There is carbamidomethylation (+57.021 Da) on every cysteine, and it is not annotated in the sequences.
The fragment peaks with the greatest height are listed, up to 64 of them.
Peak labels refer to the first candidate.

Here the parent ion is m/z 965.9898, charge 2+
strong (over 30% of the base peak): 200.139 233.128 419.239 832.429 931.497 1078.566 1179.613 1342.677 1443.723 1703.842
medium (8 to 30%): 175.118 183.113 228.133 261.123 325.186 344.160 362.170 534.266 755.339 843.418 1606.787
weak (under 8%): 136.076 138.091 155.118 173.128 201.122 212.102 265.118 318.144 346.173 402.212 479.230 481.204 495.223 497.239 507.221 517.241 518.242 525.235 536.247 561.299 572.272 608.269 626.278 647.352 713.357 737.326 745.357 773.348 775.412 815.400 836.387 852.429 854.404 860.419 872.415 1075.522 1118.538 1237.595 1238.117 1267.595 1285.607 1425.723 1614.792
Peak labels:
175.118: y1
419.239: y3
534.266: y4
647.352: y5
775.412: y6
832.429: y7
931.497: y8
1078.566: y9
1179.613: y10
1342.677: y11
1443.723: y12
1606.787: y13
1703.842: y14
852.429: y14(2+)
228.133: b2
325.186: b3
402.212: y3-NH3
517.241: y4-NH3
815.400: y7-NH3
1425.723: y12-H2O
713.357: y12-H2O(2+)
843.418: y14-H2O(2+)
572.272: b5-NH3
836.387: b7-NH3
1267.595: b11-NH3
200.139: a2
233.128: int. PY-CO
261.123: int. PY
265.118: int. YT
344.160: int. PYT-H2O
362.170: int. PYT
525.235: int. PYTY
626.278: int. PYTYT
773.348: int. PYTYTF
136.076: Y immonium
Candidate: NLPYTYTFVGQLDPFR, 99%
Mods: none
Elemental formula: C92H131N21O25
Error: +1.3 ppm
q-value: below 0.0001
Protein: Carboxylesterase (BATR1942_06670, A0ABN3ZDQ0)
Location: 241-256
Taxon: Bacillus atrophaeus
Precursor neutral mass: 1929.965 Da
Order not shown by the fragments: N1-L2, P14-F15

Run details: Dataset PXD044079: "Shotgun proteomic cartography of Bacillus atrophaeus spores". Organism(s): Bacillus atrophaeus ATCC 9372. The protein sample was treated with trypsin for digestion. Instrument | Q Exactive HF.